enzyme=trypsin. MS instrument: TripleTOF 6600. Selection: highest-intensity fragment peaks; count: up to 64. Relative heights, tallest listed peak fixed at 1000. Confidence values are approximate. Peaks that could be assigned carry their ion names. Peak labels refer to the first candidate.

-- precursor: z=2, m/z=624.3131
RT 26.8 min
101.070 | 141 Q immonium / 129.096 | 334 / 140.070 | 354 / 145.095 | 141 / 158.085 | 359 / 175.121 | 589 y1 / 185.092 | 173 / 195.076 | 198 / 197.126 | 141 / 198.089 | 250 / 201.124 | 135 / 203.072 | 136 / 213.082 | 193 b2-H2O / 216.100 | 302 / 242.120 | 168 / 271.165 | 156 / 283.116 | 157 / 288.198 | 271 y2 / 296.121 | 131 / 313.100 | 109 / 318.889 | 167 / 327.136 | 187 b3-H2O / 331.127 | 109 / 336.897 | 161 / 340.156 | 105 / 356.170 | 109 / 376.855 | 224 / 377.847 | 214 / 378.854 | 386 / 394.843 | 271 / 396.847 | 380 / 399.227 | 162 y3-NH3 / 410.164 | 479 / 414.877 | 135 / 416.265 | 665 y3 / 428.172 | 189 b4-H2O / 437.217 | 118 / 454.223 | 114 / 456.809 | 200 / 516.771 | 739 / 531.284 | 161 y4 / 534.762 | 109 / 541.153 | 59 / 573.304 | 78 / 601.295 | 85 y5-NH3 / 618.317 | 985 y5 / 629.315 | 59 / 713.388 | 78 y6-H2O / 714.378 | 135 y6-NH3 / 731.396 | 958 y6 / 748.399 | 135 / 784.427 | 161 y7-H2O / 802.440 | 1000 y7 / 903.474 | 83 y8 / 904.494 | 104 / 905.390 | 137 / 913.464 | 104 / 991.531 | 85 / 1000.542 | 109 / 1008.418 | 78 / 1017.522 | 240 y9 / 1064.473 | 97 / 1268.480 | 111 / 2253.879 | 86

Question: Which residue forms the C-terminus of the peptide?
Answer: R = arginine.

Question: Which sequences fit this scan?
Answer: {"ETNTAISDQIR": "almost certain"}

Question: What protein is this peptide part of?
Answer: Uncharacterized protein (Cgl0535, Q8NSY0), residues 306 to 316.

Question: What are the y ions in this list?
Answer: y1, y2, y3, y4, y5, y6, y7, y8 and y9.

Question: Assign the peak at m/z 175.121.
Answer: m/z 175.121: y1, the last residue (R), charge 1+.

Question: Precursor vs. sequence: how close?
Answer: Calculated m/z: 624.3149; error: -3.0 ppm.